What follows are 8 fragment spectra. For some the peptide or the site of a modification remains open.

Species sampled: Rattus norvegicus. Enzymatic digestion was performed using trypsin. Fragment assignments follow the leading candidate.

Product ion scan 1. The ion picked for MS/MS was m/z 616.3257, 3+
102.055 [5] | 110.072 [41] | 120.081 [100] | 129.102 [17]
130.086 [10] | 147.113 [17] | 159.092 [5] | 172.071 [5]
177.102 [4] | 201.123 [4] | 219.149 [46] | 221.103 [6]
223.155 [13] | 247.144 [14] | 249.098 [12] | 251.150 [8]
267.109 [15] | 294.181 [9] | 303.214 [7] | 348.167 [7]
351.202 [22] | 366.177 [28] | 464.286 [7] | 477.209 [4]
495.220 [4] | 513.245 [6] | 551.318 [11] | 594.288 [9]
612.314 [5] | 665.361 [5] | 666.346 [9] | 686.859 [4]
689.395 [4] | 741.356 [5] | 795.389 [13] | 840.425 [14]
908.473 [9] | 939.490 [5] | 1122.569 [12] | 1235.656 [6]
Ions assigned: 147.11 y1 +K, 294.18 y2 +F, 351.20 y3 +G, 464.29 y4 +L, 551.32 y5 +S, 666.35 y6 +N[Deamidated], 795.39 y7 +E, 908.47 y8 +L, 1122.57 y10 +DV, 1235.66 y11 +I, 686.86 y12^2 +H, 247.14 b2 +VF, 612.31 b5 +VEH, 840.43 b7 +ID, 939.49 b8 +V, 129.10 y1-H2O, 130.09 y1-NH3, 219.15 a2, 201.12 internal SL, 223.16 internal HI-CO, 249.10 internal EH-H2O, 251.15 internal HI, 267.11 internal EH, 348.17 internal VEH-H2O, 366.18 internal VEH, 495.22 internal EHID, 513.25 internal FVEH, 102.06 E immonium, 110.07 H immonium, 120.08 F immonium
Top candidate: VFVEHIDVLEN[Deamidated]SLGFK (confidence 98%)
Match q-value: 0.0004

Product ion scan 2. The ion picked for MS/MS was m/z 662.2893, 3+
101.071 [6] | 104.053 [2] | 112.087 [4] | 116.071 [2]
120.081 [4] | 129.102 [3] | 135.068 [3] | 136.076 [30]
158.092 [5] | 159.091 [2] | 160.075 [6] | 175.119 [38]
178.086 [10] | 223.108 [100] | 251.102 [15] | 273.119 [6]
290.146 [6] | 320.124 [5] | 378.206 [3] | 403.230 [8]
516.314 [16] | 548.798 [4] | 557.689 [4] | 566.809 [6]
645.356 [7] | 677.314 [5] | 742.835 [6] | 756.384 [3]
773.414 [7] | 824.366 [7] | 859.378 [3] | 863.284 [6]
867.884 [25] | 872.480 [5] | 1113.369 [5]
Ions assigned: 175.12 y1 +R, 290.15 y2 +D, 403.23 y3 +L, 516.31 y4 +L, 645.36 y5 +E, 773.41 y6 +Q, 872.48 y7 +V, 677.31 y11^2, 742.84 y12^2 +M, 824.37 y13^2 +Y, 867.88 y14^2 +S, 251.10 b2 +SY, 1113.37 b9, 158.09 y1-NH3, 273.12 y2-NH3, 756.38 y6-NH3, 378.21 y6-H2O^2, 859.38 y14-NH3^2, 320.12 b3-H2O, 223.11 a2, 101.07 Q immonium, 104.05 M immonium, 112.09 R-NH3 immonium, 136.08 Y immonium
Top candidate: SYSYMSQEDVQELLDR and a sodium ion in place of a proton (+21.982 Da), position not fixed by the fragments (confidence 90%)

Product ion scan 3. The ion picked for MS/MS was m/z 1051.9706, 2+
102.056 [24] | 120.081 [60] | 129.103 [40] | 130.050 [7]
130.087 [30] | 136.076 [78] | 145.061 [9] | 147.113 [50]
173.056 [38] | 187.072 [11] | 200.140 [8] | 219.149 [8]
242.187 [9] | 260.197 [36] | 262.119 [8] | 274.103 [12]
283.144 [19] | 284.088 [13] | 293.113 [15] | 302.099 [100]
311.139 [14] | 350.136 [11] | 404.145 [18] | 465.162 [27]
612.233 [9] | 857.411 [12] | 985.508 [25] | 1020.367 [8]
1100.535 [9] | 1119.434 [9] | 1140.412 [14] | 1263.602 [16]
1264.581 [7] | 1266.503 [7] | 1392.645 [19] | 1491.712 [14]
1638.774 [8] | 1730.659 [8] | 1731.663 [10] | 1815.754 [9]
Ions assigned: none
Top candidate: none found

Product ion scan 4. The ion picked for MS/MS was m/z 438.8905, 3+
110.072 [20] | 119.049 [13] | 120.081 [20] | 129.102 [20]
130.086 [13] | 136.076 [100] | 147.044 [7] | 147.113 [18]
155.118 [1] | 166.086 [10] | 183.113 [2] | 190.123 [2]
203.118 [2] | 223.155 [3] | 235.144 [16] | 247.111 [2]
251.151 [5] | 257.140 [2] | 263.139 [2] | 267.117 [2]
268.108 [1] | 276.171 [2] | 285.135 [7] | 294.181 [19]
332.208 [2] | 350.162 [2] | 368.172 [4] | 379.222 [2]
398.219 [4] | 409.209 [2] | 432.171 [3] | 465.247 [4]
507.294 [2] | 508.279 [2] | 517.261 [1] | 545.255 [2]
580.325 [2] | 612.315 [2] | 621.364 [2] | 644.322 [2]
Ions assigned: 147.11 y1 +K, 294.18 y2 +F, 409.21 y3 +N[Deamidated], 508.28 y4 +V, 621.36 y5 +L, 263.14 b2 +YV, 129.10 y1-H2O, 130.09 y1-NH3, 276.17 y2-H2O, 235.14 a2, 223.16 internal HL-CO, 247.11 internal VM[Oxidation], 251.15 internal HL, 257.14 internal FH-CO, 285.14 internal FH, 398.22 internal FHL, 432.17 internal M[Oxidation]FH, 465.25 internal HLVN[Deamidated], 545.26 internal M[Oxidation]FHL, 110.07 H immonium, 120.08 F immonium, 136.08 Y immonium
Top candidate: YVM[Oxidation]FHLVN[Deamidated]FK (confidence 99%)
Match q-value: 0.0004

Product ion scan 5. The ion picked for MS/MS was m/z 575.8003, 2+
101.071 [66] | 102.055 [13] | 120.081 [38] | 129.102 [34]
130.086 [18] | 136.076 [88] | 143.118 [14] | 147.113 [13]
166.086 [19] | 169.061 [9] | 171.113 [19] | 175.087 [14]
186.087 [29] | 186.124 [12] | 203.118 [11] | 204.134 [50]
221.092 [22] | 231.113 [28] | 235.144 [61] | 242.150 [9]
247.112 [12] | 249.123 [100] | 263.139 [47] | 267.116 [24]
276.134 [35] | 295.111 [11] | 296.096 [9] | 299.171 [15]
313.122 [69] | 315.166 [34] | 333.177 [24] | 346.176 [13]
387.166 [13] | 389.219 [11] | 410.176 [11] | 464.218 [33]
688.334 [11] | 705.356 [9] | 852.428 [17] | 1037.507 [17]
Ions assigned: 147.11 y1 +K, 204.13 y2 +G, 333.18 y3 +Q[Deamidated], 464.22 y4 +M, 705.36 y6 +QL, 852.43 y7 +F, 1037.51 y9 +GQ, 171.11 b2 +IG, 299.17 b3 +Q, 129.10 y1-H2O, 130.09 y1-NH3, 186.12 y2-H2O, 315.17 y3-H2O, 688.33 y6-NH3, 143.12 a2, 389.22 internal FQL, 101.07 Q immonium, 120.08 F immonium
Top candidate: IGQFQLMQ[Deamidated]GK (confidence 99%)
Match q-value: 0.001

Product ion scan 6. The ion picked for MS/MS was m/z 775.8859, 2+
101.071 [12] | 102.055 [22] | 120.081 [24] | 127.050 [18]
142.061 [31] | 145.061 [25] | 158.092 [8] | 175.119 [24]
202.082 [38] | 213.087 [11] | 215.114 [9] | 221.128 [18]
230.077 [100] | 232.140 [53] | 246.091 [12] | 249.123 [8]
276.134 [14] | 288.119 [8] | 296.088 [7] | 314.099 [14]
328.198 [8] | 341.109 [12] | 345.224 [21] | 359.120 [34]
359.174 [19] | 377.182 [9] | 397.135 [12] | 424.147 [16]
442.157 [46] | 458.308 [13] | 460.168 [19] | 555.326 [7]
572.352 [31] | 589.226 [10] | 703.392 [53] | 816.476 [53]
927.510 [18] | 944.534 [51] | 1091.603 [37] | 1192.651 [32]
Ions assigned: 175.12 y1 +R, 232.14 y2 +G, 345.22 y3 +L, 458.31 y4 +L, 572.35 y5 +N, 703.39 y6 +M, 816.48 y7 +L, 944.53 y8 +Q, 1091.60 y9 +F, 1192.65 y10 +T, 230.08 b2 +[Carbamidomethyl]-DG, 359.12 b3 +E, 460.17 b4 +T, 158.09 y1-NH3, 215.11 y2-NH3, 328.20 y3-NH3, 555.33 y5-NH3, 927.51 y8-NH3, 341.11 b3-H2O, 442.16 b4-H2O, 589.23 b5-H2O, 145.06 a1, 202.08 a2, 221.13 internal TF-CO, 246.09 internal MN, 249.12 internal TF, 276.13 internal FQ, 288.12 internal GET, 359.17 internal LMN, 377.18 internal TFQ, 101.07 Q immonium, 102.06 E immonium, 120.08 F immonium
Top candidate: [Carbamidomethyl]-DGETFQLMNLLGR (confidence 75%)

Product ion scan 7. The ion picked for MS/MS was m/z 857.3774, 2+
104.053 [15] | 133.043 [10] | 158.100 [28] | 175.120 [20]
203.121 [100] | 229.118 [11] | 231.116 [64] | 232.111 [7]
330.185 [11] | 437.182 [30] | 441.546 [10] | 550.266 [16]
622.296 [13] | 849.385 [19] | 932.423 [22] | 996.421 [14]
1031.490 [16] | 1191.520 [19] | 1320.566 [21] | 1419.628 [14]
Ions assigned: 175.12 y1 +R, 849.39 y7, 996.42 y8 +M[Oxidation], 231.12 b2 +MV, 330.19 b3 +V, 932.42 y8-CH4SO, 1031.49 y9-CH4SO, 1191.52 y10-CH4SO, 1320.57 y11-CH4SO, 1419.63 y12-CH4SO, 203.12 a2, 229.12 internal VE, 104.05 M immonium, 133.04 C(cam) immonium
Top candidate: MVVEC[Carbamidomethyl]VM[Oxidation]NN[Deamidated]AIC[Carbamidomethyl]TR (confidence 20%); else MVVEC[Carbamidomethyl]VM[Oxidation]N[Deamidated]NAIC[Carbamidomethyl]TR (confidence 15%)
Localization is not certain.

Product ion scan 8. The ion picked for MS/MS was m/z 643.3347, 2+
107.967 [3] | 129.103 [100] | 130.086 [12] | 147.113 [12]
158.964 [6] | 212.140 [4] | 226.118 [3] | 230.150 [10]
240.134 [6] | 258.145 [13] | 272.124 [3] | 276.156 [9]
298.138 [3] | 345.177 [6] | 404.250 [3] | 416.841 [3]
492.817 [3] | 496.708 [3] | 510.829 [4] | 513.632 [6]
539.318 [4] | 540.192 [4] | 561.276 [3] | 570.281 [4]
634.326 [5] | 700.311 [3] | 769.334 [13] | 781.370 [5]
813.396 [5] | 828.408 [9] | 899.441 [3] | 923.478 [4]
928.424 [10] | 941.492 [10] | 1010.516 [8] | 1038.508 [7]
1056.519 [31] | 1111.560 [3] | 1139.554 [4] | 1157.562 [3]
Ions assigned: 147.11 y1 +K, 276.16 y2 +E, 404.25 y3 +K, 828.41 y7, 941.49 y8 +L, 1056.52 y9 +D, 230.15 b2 +TK, 345.18 b3 +D, 769.33 b7, 1010.52 b9 +IK, 1139.55 b10 +E, 570.28 b10^2, 129.10 y1-H2O, 130.09 y1-NH3, 258.15 y2-H2O, 923.48 y8-H2O, 1038.51 y9-H2O, 212.14 b2-H2O, 561.28 b10-H2O^2, 1111.56 a10, 634.33 p-H2O^2
Top candidate: TKDLSSDIKEK plus a sodium ion in place of a proton (+21.982 Da), site not determined (confidence 90%)